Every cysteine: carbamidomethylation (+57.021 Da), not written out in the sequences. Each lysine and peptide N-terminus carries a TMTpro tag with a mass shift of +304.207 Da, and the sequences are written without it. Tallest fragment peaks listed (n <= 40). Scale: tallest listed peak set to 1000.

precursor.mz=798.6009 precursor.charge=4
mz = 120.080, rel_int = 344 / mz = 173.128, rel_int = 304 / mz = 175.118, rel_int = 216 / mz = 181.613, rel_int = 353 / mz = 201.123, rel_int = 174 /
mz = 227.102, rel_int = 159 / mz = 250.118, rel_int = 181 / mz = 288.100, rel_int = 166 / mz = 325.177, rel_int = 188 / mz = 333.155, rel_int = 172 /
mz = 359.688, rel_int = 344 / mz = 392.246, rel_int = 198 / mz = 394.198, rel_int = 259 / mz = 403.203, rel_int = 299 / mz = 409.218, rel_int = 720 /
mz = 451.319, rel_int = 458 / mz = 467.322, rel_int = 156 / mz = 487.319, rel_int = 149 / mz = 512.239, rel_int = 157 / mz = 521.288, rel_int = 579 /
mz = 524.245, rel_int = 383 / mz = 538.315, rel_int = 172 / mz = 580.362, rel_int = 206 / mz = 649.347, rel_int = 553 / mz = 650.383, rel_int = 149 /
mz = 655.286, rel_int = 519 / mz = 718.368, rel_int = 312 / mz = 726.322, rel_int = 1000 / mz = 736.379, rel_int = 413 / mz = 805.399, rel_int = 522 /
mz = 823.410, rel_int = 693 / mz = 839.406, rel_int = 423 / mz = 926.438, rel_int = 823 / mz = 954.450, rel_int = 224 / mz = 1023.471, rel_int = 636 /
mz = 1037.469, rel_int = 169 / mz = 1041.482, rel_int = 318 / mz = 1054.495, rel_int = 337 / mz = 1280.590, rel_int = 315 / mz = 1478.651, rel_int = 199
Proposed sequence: SEQSSMSIEFGQES[Phospho]PEQSLAMDFSR
Certainty: 90%
Alternatives: SEQSSMS[Phospho]IEFGQESPEQSLAMDFSR 10%
The fragments leave the site open.
Modifications: phosphorylation on S14 | Chemical formula: C124[13C]7H205N32[15N]2O52PS2 | Monoisotopic mass: 3190.3797 Da | Matched intensity: 79% | Cleavages seen: 16 of 24 | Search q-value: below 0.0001 | Taxon: Homo sapiens | Neutral mass: 3190.374 Da | Order not fixed by the main ion series: I8-S14, P15-E16, F23-S24
Annotation (top candidate): 726.322: y6 | 926.438: y8 | 409.218: y3 | 823.410: b5 | 1023.471: b7-H2O | 521.288: b2 | 649.347: b3 | 805.399: b5-H2O | 655.286: y5 | 839.406: y7 | 736.379: b4 | 524.245: y4 | 120.080: immonium F | 1054.495: y9 | 1041.482: b7 | 1280.590: y11 | 718.368: b4-H2O | 173.128: int. SI-CO | 403.203: int. SLAM | 954.450: b6 | 175.118: y1 | 1478.651: y13-H3PO4 | 392.246: b1 | 201.123: int. SI | 333.155: int. FGQ | 1037.469: y9-NH3 | 227.102: int. PE

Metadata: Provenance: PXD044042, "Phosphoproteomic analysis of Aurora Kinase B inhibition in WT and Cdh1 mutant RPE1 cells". The sample originates from Homo sapiens. The sample: strain: RPE1; material: cells; tmt mix: wild type and Cdh1 mutant, barasertib and untreated. Digested with trypsin. Fragmentation by HCD; spectra measured on Orbitrap Eclipse.